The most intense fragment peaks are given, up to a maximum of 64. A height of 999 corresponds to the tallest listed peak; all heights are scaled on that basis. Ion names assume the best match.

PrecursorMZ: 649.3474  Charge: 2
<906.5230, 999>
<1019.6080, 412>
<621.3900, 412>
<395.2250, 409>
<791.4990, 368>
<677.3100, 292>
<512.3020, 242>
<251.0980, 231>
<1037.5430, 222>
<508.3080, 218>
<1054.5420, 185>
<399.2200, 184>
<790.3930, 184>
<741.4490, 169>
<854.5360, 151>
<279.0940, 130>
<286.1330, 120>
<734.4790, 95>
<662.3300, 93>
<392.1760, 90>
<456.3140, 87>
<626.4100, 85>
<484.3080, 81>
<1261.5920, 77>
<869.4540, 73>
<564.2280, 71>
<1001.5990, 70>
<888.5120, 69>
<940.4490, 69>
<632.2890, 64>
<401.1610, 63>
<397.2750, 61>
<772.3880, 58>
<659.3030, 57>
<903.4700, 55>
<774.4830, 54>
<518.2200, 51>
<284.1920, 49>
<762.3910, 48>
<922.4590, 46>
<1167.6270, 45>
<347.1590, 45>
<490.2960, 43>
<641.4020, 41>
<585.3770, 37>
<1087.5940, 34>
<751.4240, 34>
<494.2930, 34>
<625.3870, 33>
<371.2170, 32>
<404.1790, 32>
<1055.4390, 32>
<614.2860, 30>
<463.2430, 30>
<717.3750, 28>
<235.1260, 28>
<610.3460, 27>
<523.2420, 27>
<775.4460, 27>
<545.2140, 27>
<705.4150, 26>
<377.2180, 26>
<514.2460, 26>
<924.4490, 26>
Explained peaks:
395.2250  y3 +KTF
508.3080  y4 +I
621.3900  y5 +L
734.4790  y6 +I
791.4990  y7 +G
906.5230  y8 +D
1019.6080  y9 +I
279.0940  b2 +DY
392.1760  b3 +I
564.2280  b5 +DG
677.3100  b6 +I
790.3930  b7 +L
903.4700  b8 +I
377.2180  y3-H2O
490.2960  y4-H2O
774.4830  y7-NH3
888.5120  y8-H2O
1001.5990  y9-H2O
659.3030  b6-H2O
772.3880  b7-H2O
251.0980  a2
762.3910  a7
284.1920  int GIL
286.1330  int IDG
397.2750  int GILI
399.2200  int IDGI
456.3140  int LIKT
First choice: DYIDGILIKTF
Confidence: confident
Modified residues: none
Formula: C62H96N12O18
Mass error: -12.6 ppm
Intensity explained: 67%
Cleavages seen: 7 of 10
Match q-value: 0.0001
Species: Homo sapiens
Measured neutral mass: 1296.680 Da
Stretches of unproven order: D1-Y2, K9-F11

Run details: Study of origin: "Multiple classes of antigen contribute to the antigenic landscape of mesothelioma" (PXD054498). Sample organism: Homo sapiens. Recorded for this sample: material: pleural effusion cells; clinical group: epithelioid malignant pleural mesothelioma; extract: HLA class I peptides (W6/32 immunoprecipitation). No protease step here; the peptides were measured undigested. MS instrument: Bruker Daltonics timsTOF series.